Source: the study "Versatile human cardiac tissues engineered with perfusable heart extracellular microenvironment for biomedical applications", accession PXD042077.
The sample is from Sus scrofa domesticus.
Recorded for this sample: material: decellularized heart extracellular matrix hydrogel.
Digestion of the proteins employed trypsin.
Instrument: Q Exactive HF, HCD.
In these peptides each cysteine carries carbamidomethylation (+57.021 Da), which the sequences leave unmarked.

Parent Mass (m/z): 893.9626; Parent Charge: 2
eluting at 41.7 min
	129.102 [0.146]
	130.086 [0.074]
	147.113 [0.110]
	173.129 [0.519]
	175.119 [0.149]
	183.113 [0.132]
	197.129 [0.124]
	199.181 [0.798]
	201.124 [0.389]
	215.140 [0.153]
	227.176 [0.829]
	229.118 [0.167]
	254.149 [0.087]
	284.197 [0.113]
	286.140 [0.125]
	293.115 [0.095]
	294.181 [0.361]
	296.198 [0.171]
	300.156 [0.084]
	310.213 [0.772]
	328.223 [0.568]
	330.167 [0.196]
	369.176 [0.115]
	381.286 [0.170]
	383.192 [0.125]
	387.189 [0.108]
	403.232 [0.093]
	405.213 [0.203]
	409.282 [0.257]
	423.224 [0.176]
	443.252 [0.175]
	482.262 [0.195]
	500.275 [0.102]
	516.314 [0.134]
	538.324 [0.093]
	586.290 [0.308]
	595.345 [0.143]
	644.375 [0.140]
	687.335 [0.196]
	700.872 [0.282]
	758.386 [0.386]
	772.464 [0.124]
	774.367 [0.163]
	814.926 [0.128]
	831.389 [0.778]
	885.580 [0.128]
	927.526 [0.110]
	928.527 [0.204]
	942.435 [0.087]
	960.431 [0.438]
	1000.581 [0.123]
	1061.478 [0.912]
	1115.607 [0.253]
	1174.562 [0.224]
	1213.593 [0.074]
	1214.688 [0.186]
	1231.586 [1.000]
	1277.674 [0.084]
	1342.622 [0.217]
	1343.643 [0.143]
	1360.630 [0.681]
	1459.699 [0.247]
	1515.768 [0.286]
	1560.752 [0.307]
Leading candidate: ILTVEGLTEGSTYEFK
Estimated confidence: 99%
Close rivals: none
Error: +3.9 ppm | Cleavages seen: 14 of 15 | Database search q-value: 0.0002 | Observed mass: 1785.911 Da
Matched peaks:
	129.102 [0.146] [y1-H2O]
	130.086 [0.074] [y1-NH3]
	147.113 [0.110] [y1]
	173.129 [0.519] [int(TV-CO)]
	175.119 [0.149] [?]
	183.113 [0.132] [int(TV-H2O)]
	197.129 [0.124] [int(LT-H2O)]
	199.181 [0.798] [a2]
	201.124 [0.389] [int(TV)]
	215.140 [0.153] [int(LT)]
	227.176 [0.829] [b2]
	229.118 [0.167] [int(VE)]
	254.149 [0.087] [?]
	284.197 [0.113] [?]
	286.140 [0.125] [int(VEG)]
	293.115 [0.095] [int(YE)]
	294.181 [0.361] [y2]
	296.198 [0.171] [?]
	300.156 [0.084] [int(EGL)]
	310.213 [0.772] [b3-H2O]
	328.223 [0.568] [b3]
	330.167 [0.196] [int(TVE)]
	369.176 [0.115] [?]
	381.286 [0.170] [?]
	383.192 [0.125] [?]
	387.189 [0.108] [int(TVEG)]
	403.232 [0.093] [?]
	405.213 [0.203] [y3-H2O]
	409.282 [0.257] [b4-H2O]
	423.224 [0.176] [y3]
	443.252 [0.175] [int(LTVE)]
	482.262 [0.195] [?]
	500.275 [0.102] [?]
	516.314 [0.134] [?]
	538.324 [0.093] [b5-H2O]
	586.290 [0.308] [y4]
	595.345 [0.143] [b6-H2O]
	644.375 [0.140] [?]
	687.335 [0.196] [y5]
	700.872 [0.282] [?]
	758.386 [0.386] [?]
	772.464 [0.124] [?]
	774.367 [0.163] [y6]
	814.926 [0.128] [?]
	831.389 [0.778] [y7]
	885.580 [0.128] [?]
	927.526 [0.110] [?]
	928.527 [0.204] [?]
	942.435 [0.087] [?]
	960.431 [0.438] [y8]
	1000.581 [0.123] [?]
	1061.478 [0.912] [y9]
	1115.607 [0.253] [?]
	1174.562 [0.224] [y10]
	1213.593 [0.074] [?]
	1214.688 [0.186] [?]
	1231.586 [1.000] [y11]
	1277.674 [0.084] [?]
	1342.622 [0.217] [y12-H2O]
	1343.643 [0.143] [?]
	1360.630 [0.681] [y12]
	1459.699 [0.247] [y13]
	1515.768 [0.286] [?]
	1560.752 [0.307] [y14]